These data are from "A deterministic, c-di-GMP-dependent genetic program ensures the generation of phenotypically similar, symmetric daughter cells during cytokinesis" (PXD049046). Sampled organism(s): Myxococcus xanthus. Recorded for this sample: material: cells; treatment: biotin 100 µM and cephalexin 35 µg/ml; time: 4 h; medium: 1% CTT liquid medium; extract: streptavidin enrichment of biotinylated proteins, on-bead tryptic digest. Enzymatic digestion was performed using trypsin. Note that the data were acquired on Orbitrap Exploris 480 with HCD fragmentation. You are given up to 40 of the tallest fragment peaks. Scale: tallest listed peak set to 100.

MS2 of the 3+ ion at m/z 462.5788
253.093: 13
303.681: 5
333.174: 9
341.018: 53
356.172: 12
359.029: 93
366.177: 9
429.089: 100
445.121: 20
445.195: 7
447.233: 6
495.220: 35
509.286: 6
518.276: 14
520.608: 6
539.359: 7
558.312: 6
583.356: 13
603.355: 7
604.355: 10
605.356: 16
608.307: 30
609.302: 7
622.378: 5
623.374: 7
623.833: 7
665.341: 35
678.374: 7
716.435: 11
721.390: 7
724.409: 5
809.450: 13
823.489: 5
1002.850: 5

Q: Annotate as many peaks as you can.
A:
447.233 y3
518.276 y4
665.341 y5
333.174 y5 2+
253.093 b2
366.177 b3
495.220 b4
608.307 b5
721.390 b6
558.312 y9-H2O 2+
356.172 int FAH

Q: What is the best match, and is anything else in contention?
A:
- DHIELIFAHYK [almost certain, 99%]

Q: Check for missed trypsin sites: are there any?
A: There are none.